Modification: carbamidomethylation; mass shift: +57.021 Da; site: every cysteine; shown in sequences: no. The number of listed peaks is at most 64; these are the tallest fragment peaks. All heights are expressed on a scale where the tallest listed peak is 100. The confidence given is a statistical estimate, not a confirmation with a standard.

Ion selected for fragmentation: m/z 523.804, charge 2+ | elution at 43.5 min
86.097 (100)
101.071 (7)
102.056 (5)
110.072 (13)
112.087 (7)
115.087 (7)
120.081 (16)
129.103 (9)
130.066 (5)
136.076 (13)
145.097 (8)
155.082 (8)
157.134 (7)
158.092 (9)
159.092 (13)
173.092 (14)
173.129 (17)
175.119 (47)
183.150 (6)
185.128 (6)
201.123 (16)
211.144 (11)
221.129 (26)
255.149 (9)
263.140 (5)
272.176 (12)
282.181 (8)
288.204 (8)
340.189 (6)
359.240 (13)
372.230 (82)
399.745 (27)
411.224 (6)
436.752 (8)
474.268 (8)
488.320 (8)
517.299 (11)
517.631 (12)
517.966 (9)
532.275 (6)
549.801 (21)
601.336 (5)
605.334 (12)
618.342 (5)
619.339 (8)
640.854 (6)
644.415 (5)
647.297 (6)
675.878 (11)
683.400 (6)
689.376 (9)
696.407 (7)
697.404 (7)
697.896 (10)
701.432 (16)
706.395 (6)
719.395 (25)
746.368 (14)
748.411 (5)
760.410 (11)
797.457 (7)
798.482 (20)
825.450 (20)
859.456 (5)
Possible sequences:
1. TFPGGVVLTR (99%)
Chemical formula: C48H79N13O13
Calculated mass: 1045.5920 Da
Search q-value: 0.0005
Protein match: Bacterial bifunctional deaminase-reductase C-terminal domain-containing protein (FRAAL3547, Q0RJX0)
Position in protein: 298-307
Residues whose order the peaks leave open: T1-F2, G5-V6, V7-T9
Explained peaks:
ion	m/z
Imm-L/I	86.097
Imm-R-NH3	112.087
Imm-F	120.081
int PG	155.082
y1-NH3+	158.092
y1+	175.119
a2+	221.129
y8++	399.745
y4+	488.320
y6+	644.415
y7+	701.432
y8+	798.482

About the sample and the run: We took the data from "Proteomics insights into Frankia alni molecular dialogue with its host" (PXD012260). Origin (species): Frankia alni ACN14a. The sample: strain: ACN14a. Cleaved with trypsin. Tandem mass spectra were obtained on Q Exactive.